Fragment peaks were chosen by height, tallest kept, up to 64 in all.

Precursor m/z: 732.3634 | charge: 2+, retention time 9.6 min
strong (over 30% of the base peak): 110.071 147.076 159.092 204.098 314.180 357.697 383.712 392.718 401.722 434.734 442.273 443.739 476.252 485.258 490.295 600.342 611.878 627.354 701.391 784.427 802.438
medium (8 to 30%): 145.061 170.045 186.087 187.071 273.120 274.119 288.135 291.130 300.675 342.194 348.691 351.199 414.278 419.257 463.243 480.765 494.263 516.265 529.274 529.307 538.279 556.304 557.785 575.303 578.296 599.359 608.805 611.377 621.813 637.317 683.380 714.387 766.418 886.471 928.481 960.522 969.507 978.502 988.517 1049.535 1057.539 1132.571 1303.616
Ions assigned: y(1) +Q at 147.076; y(2) +G at 204.098; y(3) +S at 291.130; b(1) +[+304.2071]-N at 419.257; b(2) +A at 490.295; b(3) +H at 627.354; b(4) +S at 714.387; b(6) +AT at 886.471; b(6)^2 at 443.739; b(7)^2 +T at 494.263; y(2)-H2O at 186.087; y(2)-NH3 at 187.071; y(3)-H2O at 273.120; b(6)-H2O^2 at 434.734; b(7)-H2O at 969.507; b(7)-H2O^2 at 485.258; b(8)-H2O^2 at 578.296; b(9)-H2O^2 at 621.813; a(3) at 599.359; immonium H at 110.071; immonium W at 159.092
Call: [+304.2071]-NAHSATTWSGQ [0.99]
Precursor error: -0.2 ppm
Explained intensity: 38%
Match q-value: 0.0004
Protein match: Streptavidin (P22629)
Location: 109-119
Organism: Streptomyces avidinii
Measured neutral mass: 1462.712 Da
Specificity: one end was not made by the enzyme

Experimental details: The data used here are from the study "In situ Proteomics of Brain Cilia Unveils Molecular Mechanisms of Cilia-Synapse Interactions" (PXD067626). Species sampled: Mus musculus. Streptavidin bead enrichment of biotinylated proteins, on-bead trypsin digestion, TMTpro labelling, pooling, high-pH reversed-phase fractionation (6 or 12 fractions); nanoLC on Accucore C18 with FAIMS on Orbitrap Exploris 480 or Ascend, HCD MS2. Cleavage enzyme: trypsin. Fragment ions were generated by HCD.